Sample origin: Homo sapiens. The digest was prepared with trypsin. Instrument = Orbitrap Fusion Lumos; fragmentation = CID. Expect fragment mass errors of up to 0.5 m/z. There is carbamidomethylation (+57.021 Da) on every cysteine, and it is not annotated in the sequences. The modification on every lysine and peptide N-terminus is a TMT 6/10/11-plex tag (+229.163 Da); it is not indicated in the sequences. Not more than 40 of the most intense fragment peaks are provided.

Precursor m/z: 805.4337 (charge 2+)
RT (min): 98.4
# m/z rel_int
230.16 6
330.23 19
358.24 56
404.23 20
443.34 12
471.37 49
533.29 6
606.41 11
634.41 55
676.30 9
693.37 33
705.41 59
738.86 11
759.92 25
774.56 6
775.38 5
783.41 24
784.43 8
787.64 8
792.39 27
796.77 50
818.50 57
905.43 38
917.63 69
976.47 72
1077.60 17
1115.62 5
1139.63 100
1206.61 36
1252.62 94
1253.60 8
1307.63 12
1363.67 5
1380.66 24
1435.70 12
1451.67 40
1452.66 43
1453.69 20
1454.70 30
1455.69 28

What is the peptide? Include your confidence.
QLYALVCETQR
Confidence: firm

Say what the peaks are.
330.23 (a1), 358.24 (b1), 404.23 (y3), 443.34 (a2), 471.37 (b2), 533.29 (y4), 606.41 (a3), 634.41 (b3), 676.30 (y5-NH3), 693.37 (y5), 705.41 (b4), 774.56 (y6-H2O), 792.39 (y6), 796.77 (p-H2O++), 818.50 (b5), 905.43 (y7), 917.63 (b6), 976.47 (y8), 1077.60 (b7), 1139.63 (y9), 1206.61 (b8), 1252.62 (y10), 1253.60 (y10 M+1), 1307.63 (b9), 1435.70 (b10)

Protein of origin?
28S rRNA (cytosine-C(5))-methyltransferase (NSUN5, Q96P11), residues 35 to 45.

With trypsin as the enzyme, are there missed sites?
No.

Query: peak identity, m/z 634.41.
The signal at m/z 634.41 corresponds to b3, namely the first 3 residues (QLY), charge 1+.